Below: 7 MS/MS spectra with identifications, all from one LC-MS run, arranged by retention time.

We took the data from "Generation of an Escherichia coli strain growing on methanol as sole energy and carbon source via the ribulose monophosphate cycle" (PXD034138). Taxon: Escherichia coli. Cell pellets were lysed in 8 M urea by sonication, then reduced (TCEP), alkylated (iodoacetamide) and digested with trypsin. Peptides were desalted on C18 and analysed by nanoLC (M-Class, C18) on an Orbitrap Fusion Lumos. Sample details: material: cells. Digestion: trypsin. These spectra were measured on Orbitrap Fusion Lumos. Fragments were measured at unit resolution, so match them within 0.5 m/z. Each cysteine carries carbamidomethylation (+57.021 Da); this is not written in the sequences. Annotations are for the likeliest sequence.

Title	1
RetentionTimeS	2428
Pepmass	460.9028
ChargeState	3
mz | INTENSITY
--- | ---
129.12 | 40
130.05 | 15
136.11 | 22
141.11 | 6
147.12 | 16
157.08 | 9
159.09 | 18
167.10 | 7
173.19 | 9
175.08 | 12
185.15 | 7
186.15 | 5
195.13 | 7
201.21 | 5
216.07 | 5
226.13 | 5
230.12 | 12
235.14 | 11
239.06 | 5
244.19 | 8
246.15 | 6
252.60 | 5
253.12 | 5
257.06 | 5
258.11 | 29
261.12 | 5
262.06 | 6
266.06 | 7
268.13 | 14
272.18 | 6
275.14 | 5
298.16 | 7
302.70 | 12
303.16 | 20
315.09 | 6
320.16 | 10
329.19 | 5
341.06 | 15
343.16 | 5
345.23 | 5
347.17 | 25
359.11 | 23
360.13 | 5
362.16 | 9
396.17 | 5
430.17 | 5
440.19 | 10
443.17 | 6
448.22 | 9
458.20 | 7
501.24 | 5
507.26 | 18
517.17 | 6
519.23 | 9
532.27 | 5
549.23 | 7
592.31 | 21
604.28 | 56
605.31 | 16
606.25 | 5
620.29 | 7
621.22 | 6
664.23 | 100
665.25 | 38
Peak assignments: 147.12: y1 +K, 246.15: y2 +V, 347.17: y3 +T, 507.26: y4 +C, 604.28: y5 +P, 302.70: y5(2+), 359.11: y6(2+) +I, 320.16: b2 +YR, 448.22: b3 +Q, 549.23: b4 +T, 664.23: b5 +D, 129.12: y1-H2O, 329.19: y3-H2O, 430.17: b3-H2O, 532.27: b4-NH3, 136.11: Imm-Y, 605.31: y5 iso1, 665.25: b5 iso1
Sequences that fit:
1. YRQTDIPCTVK [99%]
Formula: C59H97N17O19S; Error: -0.1 ppm; Cleavages seen: 9 of 10; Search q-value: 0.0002

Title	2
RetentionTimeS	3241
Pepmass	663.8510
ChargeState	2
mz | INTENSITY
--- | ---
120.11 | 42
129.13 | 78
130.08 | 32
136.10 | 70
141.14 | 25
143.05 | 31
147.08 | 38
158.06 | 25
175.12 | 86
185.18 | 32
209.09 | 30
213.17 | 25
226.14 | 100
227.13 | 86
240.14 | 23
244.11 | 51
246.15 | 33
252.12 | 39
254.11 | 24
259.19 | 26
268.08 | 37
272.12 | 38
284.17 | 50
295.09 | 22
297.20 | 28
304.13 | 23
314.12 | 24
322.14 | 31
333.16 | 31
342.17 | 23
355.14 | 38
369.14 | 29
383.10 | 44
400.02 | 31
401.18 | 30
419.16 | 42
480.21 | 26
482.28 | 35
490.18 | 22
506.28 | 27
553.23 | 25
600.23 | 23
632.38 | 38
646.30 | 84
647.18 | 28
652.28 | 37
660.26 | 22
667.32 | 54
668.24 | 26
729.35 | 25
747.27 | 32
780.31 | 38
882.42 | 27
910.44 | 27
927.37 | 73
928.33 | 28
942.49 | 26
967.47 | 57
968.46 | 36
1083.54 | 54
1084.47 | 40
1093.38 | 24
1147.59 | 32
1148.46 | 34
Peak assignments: 175.12: y1 +R, 667.32: y5, 780.31: y6 +I, 927.37: y7 +F, 1083.54: y9 +GV, 244.11: b2 +SR, 660.26: b6, 747.27: b7 +S, 910.44: b8 +Y, 158.06: y1-NH3, 226.14: b2-H2O, 729.35: b7-H2O, 882.42: a8, 120.11: Imm-F, 136.10: Imm-Y, 668.24: y5 iso1, 928.33: y7 iso1, 1084.47: y9 iso1
Sequences that fit:
1. SRGVFISYQNR [99%]
Formula: C58H91N19O17; Error: +2.6 ppm; Cleavages seen: 7 of 10; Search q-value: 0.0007

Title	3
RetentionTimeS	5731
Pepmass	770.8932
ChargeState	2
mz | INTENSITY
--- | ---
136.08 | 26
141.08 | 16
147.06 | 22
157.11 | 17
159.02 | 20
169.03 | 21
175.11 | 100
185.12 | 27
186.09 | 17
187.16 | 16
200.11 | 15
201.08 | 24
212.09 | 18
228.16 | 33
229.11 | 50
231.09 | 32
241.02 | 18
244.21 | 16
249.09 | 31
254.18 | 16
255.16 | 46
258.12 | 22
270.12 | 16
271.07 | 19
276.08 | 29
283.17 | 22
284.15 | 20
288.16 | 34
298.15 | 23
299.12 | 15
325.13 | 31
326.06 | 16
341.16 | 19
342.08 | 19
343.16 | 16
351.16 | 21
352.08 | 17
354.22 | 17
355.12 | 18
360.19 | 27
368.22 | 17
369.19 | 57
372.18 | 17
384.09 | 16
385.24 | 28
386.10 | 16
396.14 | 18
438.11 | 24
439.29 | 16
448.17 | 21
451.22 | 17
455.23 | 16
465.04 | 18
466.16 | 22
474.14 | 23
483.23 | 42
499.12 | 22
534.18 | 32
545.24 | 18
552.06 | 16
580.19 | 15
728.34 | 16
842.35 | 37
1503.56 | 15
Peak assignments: 147.06: y1 +K, 360.19: y4 +GGV, 474.14: y5 +N, 545.24: y6 +A, 842.35: y9 +PAE, 552.06: b4, 228.16: y2-H2O, 342.08: y4-H2O, 728.34: y8-NH3, 249.09: a2, 534.18: b4-H2O or b9(2+)
Sequences that fit:
1. EFKFFPAEANGGVK [90%]
Formula: C73H105N17O20; Error: -0.2 ppm; Cleavages seen: 6 of 13; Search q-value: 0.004

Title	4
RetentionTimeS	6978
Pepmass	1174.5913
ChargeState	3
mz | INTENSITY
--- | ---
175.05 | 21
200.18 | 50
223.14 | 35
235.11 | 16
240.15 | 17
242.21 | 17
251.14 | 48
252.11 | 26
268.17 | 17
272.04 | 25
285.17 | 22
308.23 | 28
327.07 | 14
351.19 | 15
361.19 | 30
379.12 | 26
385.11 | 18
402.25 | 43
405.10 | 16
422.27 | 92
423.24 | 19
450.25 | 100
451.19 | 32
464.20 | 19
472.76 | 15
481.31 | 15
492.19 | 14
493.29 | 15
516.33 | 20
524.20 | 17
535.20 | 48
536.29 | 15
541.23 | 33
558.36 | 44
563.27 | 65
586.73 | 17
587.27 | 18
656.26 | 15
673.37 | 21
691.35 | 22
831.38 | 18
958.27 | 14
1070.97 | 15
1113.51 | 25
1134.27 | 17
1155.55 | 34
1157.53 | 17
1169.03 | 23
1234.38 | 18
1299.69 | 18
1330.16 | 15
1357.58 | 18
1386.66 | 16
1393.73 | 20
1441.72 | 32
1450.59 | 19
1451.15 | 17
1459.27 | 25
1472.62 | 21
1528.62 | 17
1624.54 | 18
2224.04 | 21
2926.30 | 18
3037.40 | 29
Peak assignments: 175.05: y1 +R, 402.25: y3 +LN, 558.36: y4 +R, 673.37: y5 +D, 472.76: y8(2+) +ASL, 586.73: y10(2+) +VE, 831.38: y15(2+), 1070.97: y29(3+), 200.18: b3 +AAG, 450.25: b5 +LH, 563.27: b6 +L, 691.35: b7 +Q, 541.23: y4-NH3, 656.26: y5-NH3, 1155.55: y10-NH3, 1357.58: y12-NH3, 285.17: a4, 422.27: a5, 451.19: b5 iso1
Sequences that fit:
1. AAGLHLQESIAEQGALRDASESDVEASLDRLNR [90%]
Formula: C145H241N47O55; Error: +0.4 ppm; Cleavages seen: 12 of 32; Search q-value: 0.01

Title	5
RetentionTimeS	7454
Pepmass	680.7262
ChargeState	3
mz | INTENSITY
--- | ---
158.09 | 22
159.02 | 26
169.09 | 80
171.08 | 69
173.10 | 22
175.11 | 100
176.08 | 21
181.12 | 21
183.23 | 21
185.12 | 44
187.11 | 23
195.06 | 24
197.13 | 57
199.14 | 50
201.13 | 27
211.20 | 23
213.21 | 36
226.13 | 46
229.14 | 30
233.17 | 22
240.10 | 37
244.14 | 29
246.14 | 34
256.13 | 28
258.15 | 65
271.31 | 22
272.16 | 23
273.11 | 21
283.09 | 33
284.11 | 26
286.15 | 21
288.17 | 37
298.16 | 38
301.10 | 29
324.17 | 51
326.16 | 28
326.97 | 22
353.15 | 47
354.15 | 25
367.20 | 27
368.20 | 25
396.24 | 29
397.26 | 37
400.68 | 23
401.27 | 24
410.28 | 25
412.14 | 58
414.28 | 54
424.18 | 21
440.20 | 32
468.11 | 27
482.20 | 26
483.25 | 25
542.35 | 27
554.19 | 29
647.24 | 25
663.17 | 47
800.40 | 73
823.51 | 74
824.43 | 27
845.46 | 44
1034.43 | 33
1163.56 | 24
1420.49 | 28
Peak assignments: 175.11: y1 +R, 246.14: y2 +A, 159.02: y3(2+) +A, 414.28: y4 +P, 542.35: y5 +K, 272.16: y5(2+), 823.51: y8 +PAI, 258.15: b2 +EK, 482.20: b8(2+), 158.09: y1-NH3, 229.14: y2-NH3, 396.24: y4-H2O, 397.26: y4-NH3, 240.10: b2-H2O, 845.46: b7-H2O, 824.43: y8 iso1
Sequences that fit:
1. EKFDFPVVGVVPAIKPAAR [90%]
Formula: C97H154N24O24; Error: -0.0 ppm; Cleavages seen: 8 of 18; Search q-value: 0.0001

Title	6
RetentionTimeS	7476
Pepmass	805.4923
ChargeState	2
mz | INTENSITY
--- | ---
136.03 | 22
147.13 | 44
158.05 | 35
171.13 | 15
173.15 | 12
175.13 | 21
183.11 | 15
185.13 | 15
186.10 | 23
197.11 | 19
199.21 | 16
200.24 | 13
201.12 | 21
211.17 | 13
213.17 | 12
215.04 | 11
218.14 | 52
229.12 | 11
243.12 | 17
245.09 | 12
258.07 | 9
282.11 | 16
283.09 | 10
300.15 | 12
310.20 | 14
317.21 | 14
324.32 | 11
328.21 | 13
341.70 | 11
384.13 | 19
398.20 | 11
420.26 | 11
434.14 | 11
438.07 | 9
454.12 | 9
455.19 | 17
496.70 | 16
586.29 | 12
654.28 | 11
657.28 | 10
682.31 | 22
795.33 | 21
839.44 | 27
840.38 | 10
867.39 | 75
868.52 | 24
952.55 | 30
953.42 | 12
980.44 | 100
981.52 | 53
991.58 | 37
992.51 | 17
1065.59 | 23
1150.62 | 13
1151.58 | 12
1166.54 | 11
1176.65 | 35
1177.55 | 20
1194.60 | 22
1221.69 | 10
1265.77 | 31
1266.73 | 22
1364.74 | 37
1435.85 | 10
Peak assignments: 147.13: y1 +K, 218.14: y2 +A, 317.21: y3 +V, 186.10: b2 +NA, 586.29: b5 +PFR, 657.28: b6 +A, 867.39: b8 +PL, 980.44: b9 +I, 1194.60: b11 +IT, 201.12: y2-NH3, 300.15: y3-NH3, 398.20: y4-H2O, 1176.65: b11-H2O, 158.05: a2, 839.44: y8-NH3 or a8, 868.52: b8 iso1, 981.52: b9 iso1, 1177.55: b11-H2O iso1
Sequences that fit:
1. NAPFRAPLIITVVAK [99%]
Formula: C76H128N20O18; Error: -0.9 ppm; Cleavages seen: 9 of 14; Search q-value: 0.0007

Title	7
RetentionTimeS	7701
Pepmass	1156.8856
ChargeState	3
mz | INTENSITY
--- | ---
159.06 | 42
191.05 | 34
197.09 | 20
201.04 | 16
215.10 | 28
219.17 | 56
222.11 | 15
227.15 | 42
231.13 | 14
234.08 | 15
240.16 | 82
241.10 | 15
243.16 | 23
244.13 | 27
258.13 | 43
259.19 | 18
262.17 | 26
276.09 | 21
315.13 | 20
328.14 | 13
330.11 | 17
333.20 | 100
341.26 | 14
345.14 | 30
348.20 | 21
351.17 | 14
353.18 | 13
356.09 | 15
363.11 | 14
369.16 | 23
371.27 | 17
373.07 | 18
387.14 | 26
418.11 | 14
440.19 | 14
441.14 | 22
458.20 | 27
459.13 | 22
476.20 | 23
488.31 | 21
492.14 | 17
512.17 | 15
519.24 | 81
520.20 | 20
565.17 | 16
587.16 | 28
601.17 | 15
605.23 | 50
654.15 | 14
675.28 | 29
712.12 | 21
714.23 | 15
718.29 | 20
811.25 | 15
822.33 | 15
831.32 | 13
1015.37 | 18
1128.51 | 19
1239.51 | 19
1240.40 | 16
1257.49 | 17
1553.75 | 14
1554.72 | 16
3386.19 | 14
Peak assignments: 276.09: y2 +EK, 333.20: y3 +G, 519.24: y4 +W, 675.28: y6 +GV, 822.33: y7 +F, 1239.51: y10 +CEQ, 219.17: b2 +FA, 348.20: b3 +E, 476.20: b4 +K, 605.23: b5 +E, 718.29: b6 +L, 831.32: b7 +L, 654.15: b11(2+), 811.25: b14(2+) +LSD, 258.13: y2-H2O, 315.13: y3-H2O, 601.17: y5-NH3, 201.04: b2-H2O, 330.11: b3-H2O, 458.20: b4-H2O, 587.16: b5-H2O, 191.05: a2, 159.06: Imm-W, 520.20: y4 iso1, 1240.40: y10 iso1
Sequences that fit:
1. FAEKELLNFTLLSDEDHQVCEQFGVWGEK [99%]
Formula: C156H230N38O50S; Error: +0.2 ppm; Cleavages seen: 14 of 28; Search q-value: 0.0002